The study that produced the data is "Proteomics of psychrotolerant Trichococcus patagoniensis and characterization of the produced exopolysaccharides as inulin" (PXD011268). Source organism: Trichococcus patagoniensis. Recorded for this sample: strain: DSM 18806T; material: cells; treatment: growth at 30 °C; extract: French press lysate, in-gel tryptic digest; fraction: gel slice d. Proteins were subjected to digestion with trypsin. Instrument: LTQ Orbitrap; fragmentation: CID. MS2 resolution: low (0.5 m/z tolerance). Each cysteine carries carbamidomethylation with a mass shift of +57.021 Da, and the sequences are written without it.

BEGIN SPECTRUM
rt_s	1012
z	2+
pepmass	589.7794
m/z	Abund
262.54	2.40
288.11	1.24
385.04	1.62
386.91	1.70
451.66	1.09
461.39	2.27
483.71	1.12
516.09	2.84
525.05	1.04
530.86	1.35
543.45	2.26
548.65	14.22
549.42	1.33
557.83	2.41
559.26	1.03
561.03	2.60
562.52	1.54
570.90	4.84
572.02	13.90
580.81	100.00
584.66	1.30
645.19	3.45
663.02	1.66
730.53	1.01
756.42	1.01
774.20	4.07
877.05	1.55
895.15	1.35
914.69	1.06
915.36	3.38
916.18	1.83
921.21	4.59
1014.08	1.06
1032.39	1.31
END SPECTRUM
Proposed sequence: EQFEM[Oxidation]LTHK (0.99)
Mods: oxidation on M5
Calculated mass: 1177.5438 Da
Mass error: +0.4 ppm
Share of listed intensity explained: 62%
From protein: Small ribosomal subunit protein uS10 (rpsJ, A0A2T5IPA1)
Position in protein: 63-71
Organism: Trichococcus patagoniensis
Neutral mass: 1177.544 Da
Peak identities:
580.81	p-H2O++
921.21	y7
774.20	y6
645.19	y5
516.09	b4-H2O
461.39	y7++